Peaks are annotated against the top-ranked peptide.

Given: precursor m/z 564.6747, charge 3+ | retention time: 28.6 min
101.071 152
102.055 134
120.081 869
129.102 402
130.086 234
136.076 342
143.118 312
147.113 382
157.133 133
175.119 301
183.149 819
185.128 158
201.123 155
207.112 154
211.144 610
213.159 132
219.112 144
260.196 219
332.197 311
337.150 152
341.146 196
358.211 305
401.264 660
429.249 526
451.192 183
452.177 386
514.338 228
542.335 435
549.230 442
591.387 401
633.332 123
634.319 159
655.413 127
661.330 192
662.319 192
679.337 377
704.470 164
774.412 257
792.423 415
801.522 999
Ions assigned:
- y1 +K, 147.113
- y2 +I, 260.196
- y5 +FAL, 591.387
- y6 +L, 704.470
- y7 +P, 801.522
- y7 2+, 401.264
- b6, 679.337
- b7 +L, 792.423
- y1-H2O, 129.102
- y1-NH3, 130.086
- b3-NH3, 337.150
- b4-H2O, 451.192
- b4-NH3, 452.177
- b5-NH3, 549.230
- b6-H2O, 661.330
- b6-NH3, 662.319
- b7-H2O, 774.412
- a1, 101.071
- AL-CO internal, 157.133
- PL-CO internal, 183.149
- AL internal, 185.128
- PL internal, 211.144
- LV internal, 213.159
- FA internal, 219.112
- LFA internal, 332.197
- PQD internal, 341.146
- PLF internal, 358.211
- PLFA internal, 429.249
- PLFAL internal, 542.335
- PLFALI internal, 655.413
- imm F, 120.081
Proposed sequence: QPQDPLLVPLFALIK
P(correct): 99%
Other candidates: none
Modifications: none
Chemical formula: C82H134N18O20
Monoisotopic mass: 1691.0022 Da
Error: +0.1 ppm
Matched intensity: 85%
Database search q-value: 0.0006
Neutral mass: 1691.002 Da
Order not fixed by the main ion series: Q1-L6, F11-L13

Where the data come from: The peptides result from digestion with trypsin. The measurements used Q Exactive HF as the mass spectrometer and HCD for fragmentation.